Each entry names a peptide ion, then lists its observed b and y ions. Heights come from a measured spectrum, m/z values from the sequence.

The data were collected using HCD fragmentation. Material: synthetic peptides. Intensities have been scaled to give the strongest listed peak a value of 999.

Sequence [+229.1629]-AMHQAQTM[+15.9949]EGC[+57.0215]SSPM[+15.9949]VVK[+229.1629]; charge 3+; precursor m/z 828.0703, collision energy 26
301.207 40 b1
349.186 60 b4++
376.276 420 y1
384.705 60 b5++
409.754 999 y5++
432.248 30 b2
448.734 130 b6++
453.270 150 y6++
475.344 320 y2
499.258 130 b7++
569.307 100 b3
572.776 190 b8++
574.413 220 y3
637.297 280 b9++
665.808 280 b10++
697.365 140 b4
721.448 50 y4
745.823 290 b11++
768.402 190 b5
789.339 180 b12++
818.501 989 y5
832.855 310 b13++
896.461 180 b6
905.533 220 y6
954.899 70 b15++
992.565 200 y7
997.509 80 b7
1004.433 60 b16++
1053.968 70 b17++
1144.544 40 b8
1152.595 50 y8
1209.617 140 y9
1273.587 50 b9
1338.660 100 y10
1664.703 80 b13

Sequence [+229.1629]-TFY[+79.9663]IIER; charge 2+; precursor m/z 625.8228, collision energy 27
175.119 999 y1
304.162 400 y2
331.218 160 b1
478.286 80 b2
721.316 80 b3
773.359 70 y5
834.400 280 b4
920.428 140 y6
947.484 340 b5
1076.527 579 b6

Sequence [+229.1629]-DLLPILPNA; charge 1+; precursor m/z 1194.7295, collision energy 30
301.151 210 y3
345.197 60 b1
414.235 60 y4
458.281 210 b2
571.365 999 b3
624.372 180 y6
668.418 90 b4
737.456 30 y7
781.502 480 b5
894.586 869 b6
1105.682 20 b8

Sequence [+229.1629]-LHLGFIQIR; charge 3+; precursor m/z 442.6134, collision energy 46
175.119 260 y1
240.660 100 b2++
288.203 70 y2
297.202 20 b3++
325.713 40 b4++
343.254 999 b1
416.262 120 y3
480.313 500 b2
529.346 100 y4
593.397 30 b3
650.419 50 b4
676.414 50 y5
733.436 150 y6
846.520 20 y7

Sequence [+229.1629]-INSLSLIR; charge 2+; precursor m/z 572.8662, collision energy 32
175.119 999 y1
343.254 428 b1
544.329 143 b3
657.413 143 b4
744.445 428 b5
802.478 571 y7
857.529 571 b6
970.613 428 b7

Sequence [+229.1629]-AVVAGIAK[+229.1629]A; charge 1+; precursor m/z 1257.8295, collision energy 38
301.207 500 b1
400.276 849 b2
447.313 330 y2
499.344 679 b3
518.350 440 y3
570.381 519 b4
627.403 999 b5
631.434 120 y4
688.456 340 y5
740.487 480 b6
759.493 290 y6
811.524 290 b7
858.561 160 y7
957.629 90 y8
1168.782 180 b8

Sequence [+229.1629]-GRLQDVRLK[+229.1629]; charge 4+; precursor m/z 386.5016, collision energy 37
222.150 110 b2++
278.692 30 b3++
287.192 40 b1
323.234 30 y3++
342.721 100 b4++
352.215 80 b7+++
372.768 999 y4++
376.276 360 y1
400.235 749 b5++
430.282 80 y5++
443.293 30 b2
449.769 60 b6++
489.360 250 y2
494.311 70 y6++
550.853 30 y7++
556.377 60 b3
799.462 20 b5